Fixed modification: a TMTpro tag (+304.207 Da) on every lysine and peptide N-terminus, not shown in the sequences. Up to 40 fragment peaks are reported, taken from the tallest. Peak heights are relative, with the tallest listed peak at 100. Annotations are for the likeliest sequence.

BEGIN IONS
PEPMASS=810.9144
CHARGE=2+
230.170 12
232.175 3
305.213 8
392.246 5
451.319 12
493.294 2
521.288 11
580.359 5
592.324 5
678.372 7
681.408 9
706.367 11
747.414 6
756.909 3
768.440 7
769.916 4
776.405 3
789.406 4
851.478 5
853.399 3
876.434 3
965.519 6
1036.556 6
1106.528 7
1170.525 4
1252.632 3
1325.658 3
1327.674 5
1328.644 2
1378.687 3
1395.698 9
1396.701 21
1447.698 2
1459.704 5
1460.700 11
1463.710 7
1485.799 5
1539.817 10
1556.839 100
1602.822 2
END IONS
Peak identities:
* 451.32 = y_1 +K
* 580.36 = y_2 +E
* 681.41 = y_3 +T
* 768.44 = y_4 +S
* 392.25 = b_1 +S
* 521.29 = b_2 +E
* 592.32 = b_3 +A
* 706.37 = b_4 +N
* 853.40 = b_5 +M[+15.9949]
* 1170.53 = b_8 +STE
* 851.48 = y_5-CH4SO
* 965.52 = y_6-CH4SO
* 1036.56 = y_7-CH4SO
* 789.41 = b_5-CH4SO
* 876.43 = b_6-CH4SO
* 1106.53 = b_8-CH4SO
* 493.29 = a_2
* 678.37 = a_4
* 305.21 = cleaved tag
Candidate: SEANM[+15.9949]STEK
Confidence: 90%
Runners-up: n/a
Elemental formula: C54[13C]14H115N13[15N]4O25S | Calculated mass: 1619.8322 Da | Precursor error: -11.1 ppm | Bonds covered: 8 of 8 | Protein's organism: Mus musculus | Neutral mass: 1619.814 Da

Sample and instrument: The sample was taken from Mus musculus. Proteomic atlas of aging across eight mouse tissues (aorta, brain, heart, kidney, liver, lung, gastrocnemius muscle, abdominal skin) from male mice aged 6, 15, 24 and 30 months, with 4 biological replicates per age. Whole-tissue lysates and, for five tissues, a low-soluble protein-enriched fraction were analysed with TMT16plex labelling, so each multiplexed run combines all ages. The sample was digested using trypsin. Tandem mass spectra were obtained on Orbitrap Fusion Lumos.